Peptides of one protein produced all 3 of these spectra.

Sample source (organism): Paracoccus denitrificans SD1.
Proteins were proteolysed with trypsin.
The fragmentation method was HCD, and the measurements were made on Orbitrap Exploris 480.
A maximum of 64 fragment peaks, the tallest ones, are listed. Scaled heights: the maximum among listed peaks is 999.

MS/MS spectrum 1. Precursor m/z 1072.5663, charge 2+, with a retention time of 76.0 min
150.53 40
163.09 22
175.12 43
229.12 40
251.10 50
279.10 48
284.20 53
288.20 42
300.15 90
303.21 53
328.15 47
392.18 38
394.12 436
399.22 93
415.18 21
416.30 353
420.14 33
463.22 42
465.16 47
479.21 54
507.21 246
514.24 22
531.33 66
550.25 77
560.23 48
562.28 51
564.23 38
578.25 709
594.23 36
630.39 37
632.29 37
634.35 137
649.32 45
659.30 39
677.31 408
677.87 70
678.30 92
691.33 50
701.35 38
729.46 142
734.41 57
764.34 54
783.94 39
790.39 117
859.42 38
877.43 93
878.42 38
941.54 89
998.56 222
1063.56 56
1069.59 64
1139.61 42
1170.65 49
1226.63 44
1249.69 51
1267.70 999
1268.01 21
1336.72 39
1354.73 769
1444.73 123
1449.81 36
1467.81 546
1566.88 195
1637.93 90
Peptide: DYDLAVLSPTAGPDVVDIRK
Posterior probability: 99%
Other candidates: none
Interpreted peaks:
229.12 → internal DL
251.10 → a2
279.10 → b2
284.20 → internal LAV
300.15 → internal DLA
303.21 → y2
392.18 → internal YDL
394.12 → b3
399.22 → internal DLAV
416.30 → y3
463.22 → internal YDLA
479.21 → a4
507.21 → b4
531.33 → y4
550.25 → a5
560.23 → b5-H2O
578.25 → b5
630.39 → y5
634.35 → y12 2+
649.32 → a6
659.30 → b6-H2O
677.31 → b6
677.87 → y13 2+
729.46 → y6
734.41 → y14 2+
783.94 → y15 2+
790.39 → b7
859.42 → b8-H2O
877.43 → b8
941.54 → y8
998.56 → y9
1063.56 → parent-H2O 2+
1170.65 → y11
1249.69 → y12-H2O
1267.70 → y12
1336.72 → y13-H2O
1354.73 → y13
1449.81 → y14-H2O
1467.81 → y14
1566.88 → y15
1637.93 → y16

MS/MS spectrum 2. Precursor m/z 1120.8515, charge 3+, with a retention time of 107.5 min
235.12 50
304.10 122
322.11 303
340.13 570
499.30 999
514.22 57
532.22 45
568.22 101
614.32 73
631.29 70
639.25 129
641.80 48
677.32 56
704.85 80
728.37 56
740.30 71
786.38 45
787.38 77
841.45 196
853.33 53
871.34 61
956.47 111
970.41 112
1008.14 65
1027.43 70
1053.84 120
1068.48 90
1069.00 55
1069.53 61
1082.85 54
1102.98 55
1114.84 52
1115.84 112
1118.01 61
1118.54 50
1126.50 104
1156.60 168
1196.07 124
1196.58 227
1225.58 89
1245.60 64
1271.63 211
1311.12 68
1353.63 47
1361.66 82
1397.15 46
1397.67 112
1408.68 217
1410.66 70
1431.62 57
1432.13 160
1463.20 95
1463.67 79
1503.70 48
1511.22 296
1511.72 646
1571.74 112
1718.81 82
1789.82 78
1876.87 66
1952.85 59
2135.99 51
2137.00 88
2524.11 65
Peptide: DSHPMATMVGVVGAMSAFYHDSIDINDPVQR
Posterior probability: 99%
Other candidates: none
Interpreted peaks:
235.12 → internal HP
322.11 → b3-H2O
340.13 → b3
499.30 → y4
514.22 → b10 2+
532.22 → internal PMATM
568.22 → b5
614.32 → y5
631.29 → internal PMATMV
639.25 → b6
641.80 → b13 2+
677.32 → b14 2+
704.85 → y12 2+
728.37 → y6
740.30 → b7
786.38 → y13 2+
841.45 → y7
853.33 → b8-H2O
871.34 → b8
956.47 → y8
970.41 → b9
1027.43 → b10
1068.48 → y19 2+
1102.98 → b21 2+
1114.84 → parent-H2O 3+
1118.01 → y20 2+
1126.50 → b11
1156.60 → y10
1196.07 → y22 2+
1196.58 → y22 2+ iso1
1225.58 → b12
1245.60 → y23 2+
1271.63 → y11
1311.12 → y24 2+
1353.63 → b14
1361.66 → y25 2+
1397.15 → y26 2+
1408.68 → y12
1431.62 → b27 2+
1432.13 → b27 2+ iso1
1511.22 → y28 2+
1511.72 → y28 2+ iso1
1571.74 → y13
1718.81 → y14
1789.82 → b18
1876.87 → y16
1952.85 → b19
2135.99 → y19
2137.00 → y19 iso1

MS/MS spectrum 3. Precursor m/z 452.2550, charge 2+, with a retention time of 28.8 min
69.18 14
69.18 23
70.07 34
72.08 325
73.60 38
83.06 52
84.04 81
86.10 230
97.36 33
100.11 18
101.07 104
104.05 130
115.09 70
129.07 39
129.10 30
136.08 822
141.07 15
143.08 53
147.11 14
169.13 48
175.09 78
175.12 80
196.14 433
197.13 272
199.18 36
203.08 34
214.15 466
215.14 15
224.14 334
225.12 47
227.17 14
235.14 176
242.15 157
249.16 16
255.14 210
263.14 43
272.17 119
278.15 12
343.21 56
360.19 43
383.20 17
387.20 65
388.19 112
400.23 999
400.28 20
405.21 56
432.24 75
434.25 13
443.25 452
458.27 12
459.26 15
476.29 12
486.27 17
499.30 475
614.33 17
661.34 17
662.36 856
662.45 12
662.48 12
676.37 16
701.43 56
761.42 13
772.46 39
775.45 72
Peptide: QLYVGAPR
Posterior probability: 99%
Other candidates: none
Interpreted peaks:
70.07 → immonium P
72.08 → immonium V
84.04 → immonium Q-NH3
86.10 → immonium L/I
101.07 → a1
129.07 → internal GA
136.08 → immonium Y
175.12 → y1
214.15 → a2
224.14 → b2-H2O
225.12 → b2-NH3
235.14 → internal YV-CO
242.15 → b2
255.14 → y2-NH3
263.14 → internal YV
272.17 → y2
343.21 → y3
383.20 → y4-NH3
387.20 → b3-H2O
388.19 → b3-NH3
400.23 → y4
405.21 → b3
443.25 → parent-H2O 2+
486.27 → b4-H2O
499.30 → y5
614.33 → b6-H2O
662.36 → y6
775.45 → y7

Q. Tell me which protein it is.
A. Citrate synthase (Pden_3716, A1B8D9).

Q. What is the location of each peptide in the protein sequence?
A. DYDLAVLSPTAGPDVVDIRK (15-34), DSHPMATMVGVVGAMSAFYHDSIDINDPVQR (129-159), QLYVGAPR (414-421).

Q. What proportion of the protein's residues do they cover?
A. covered=59; length=430 residues; coverage=14%